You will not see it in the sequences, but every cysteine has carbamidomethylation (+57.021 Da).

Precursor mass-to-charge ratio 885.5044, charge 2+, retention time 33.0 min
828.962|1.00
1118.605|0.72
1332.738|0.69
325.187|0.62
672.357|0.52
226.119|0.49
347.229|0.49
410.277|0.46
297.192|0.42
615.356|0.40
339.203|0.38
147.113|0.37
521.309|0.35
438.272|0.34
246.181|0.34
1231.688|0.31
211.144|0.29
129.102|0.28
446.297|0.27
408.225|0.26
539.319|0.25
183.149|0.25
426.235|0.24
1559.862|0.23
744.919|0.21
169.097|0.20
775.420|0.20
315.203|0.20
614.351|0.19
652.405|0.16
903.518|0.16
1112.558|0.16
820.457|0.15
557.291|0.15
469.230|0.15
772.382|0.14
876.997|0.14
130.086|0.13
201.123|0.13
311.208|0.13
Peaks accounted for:
y1 147.113
y2 246.181
y3 347.229
y4 446.297
y7 775.420
y8 903.518
y10 1118.605
y11 1231.688
y12 1332.738
y14^2 744.919
y15 1559.862
y16^2 828.962
b2 211.144
b4 339.203
b5 438.272
b6 539.319
b7 652.405
y1-H2O 129.102
y1-NH3 130.086
y16-NH3^2 820.457
b6-H2O 521.309
a2 183.149
a4 311.208
a5 410.277
precursor-NH3^2 876.997
int(PA) 169.097
int(VT) 201.123
int(PAG) 226.119
int(PAGV) 325.187
int(PAGVT) 426.235
Ranking:
#1 IPAGVTISQKDDVVTVK (confidence 0.99)
PTMs: none
Chemical formula: C78H136N20O26
Calculated mass: 1768.9935 Da
Mass error: +0.4 ppm
Matched intensity: 79%
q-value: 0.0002
Protein: Large ribosomal subunit protein uL6 (rplF, A0A0S3UJB1)
Observed mass: 1768.994 Da
Residues the ladder does not order: S8-Q9, D11-V13

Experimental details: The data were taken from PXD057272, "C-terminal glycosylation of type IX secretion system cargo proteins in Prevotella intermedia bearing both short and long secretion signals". Species: Prevotella intermedia ATCC 25611 = DSM 20706. Anaerobic culture 24 h; membrane, vesicle and culture fluid fractions; partial TFMS deglycosylation; SDS-PAGE into 12 gel segments, in-gel trypsin digestion; nanoLC-MS/MS on Orbitrap Fusion Lumos with FAIMS (-25/-45 V), HCD and targeted CID. The sample: strain: ATCC 25611; medium: brain-heart infusion and tryptic soy broth with hemin, vitamin K and cysteine; time: 24 h growth. Cleaved with trypsin. The peptides were measured on Orbitrap Fusion Lumos.